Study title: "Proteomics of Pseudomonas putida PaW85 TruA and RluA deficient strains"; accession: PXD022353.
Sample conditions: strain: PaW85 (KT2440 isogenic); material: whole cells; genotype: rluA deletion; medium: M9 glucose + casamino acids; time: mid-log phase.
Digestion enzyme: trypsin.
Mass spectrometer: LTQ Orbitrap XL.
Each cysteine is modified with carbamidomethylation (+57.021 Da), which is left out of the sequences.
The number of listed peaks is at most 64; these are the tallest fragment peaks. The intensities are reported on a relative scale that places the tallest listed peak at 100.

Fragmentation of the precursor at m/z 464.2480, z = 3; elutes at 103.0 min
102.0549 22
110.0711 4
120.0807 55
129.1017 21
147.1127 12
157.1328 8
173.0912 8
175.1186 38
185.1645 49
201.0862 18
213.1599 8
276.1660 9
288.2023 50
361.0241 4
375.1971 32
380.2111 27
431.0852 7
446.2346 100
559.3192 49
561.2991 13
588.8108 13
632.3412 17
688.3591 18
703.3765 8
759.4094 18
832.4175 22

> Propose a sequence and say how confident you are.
{"KSTPFAAQ[+0.9840]IAAER": "near certain, 99%"}

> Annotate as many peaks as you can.
175.1186 y1, 375.1971 y3, 446.2346 y4, 559.3192 y5, 688.3591 y6, 561.2991 b5, 632.3412 b6, 703.3765 b7, 832.4175 b8, 173.0912 int AQ[+0.9840]-CO, 201.0862 int AQ[+0.9840], 102.0549 imm E, 120.0807 imm F

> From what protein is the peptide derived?
Small ribosomal subunit protein uS11 (rpsK, P59374), residues 57 to 69.